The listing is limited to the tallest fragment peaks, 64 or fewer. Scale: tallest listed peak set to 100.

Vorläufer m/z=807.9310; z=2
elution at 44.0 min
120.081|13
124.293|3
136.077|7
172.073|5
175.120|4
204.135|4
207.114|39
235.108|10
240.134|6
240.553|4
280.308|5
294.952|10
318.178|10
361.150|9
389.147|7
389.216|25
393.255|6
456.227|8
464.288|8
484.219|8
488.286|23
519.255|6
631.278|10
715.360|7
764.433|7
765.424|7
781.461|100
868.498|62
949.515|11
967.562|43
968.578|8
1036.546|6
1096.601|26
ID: SFGNLEVSPPVVANGK (high)
Theoretical neutral mass: 1613.8413 Da
Error: +3.8 ppm
Species: Homo sapiens
Order taken from the database: S1-F2, G3-L5, P9-V11, G15-K16
Interpreted peaks: imm F at 120.081, GN internal at 172.073, y2 at 204.135, a2 at 207.114, b2 at 235.108, y3 at 318.178, b4-NH3 at 389.147, y4 at 389.216, PPVVA internal at 464.288, y5 at 488.286, b5 at 519.255, b6-NH3 at 631.278, y8-NH3 at 764.433, y8 at 781.461, y9 at 868.498, y10 at 967.562, y11 at 1096.601

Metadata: The sample originates from Homo sapiens. The data were collected using HCD fragmentation.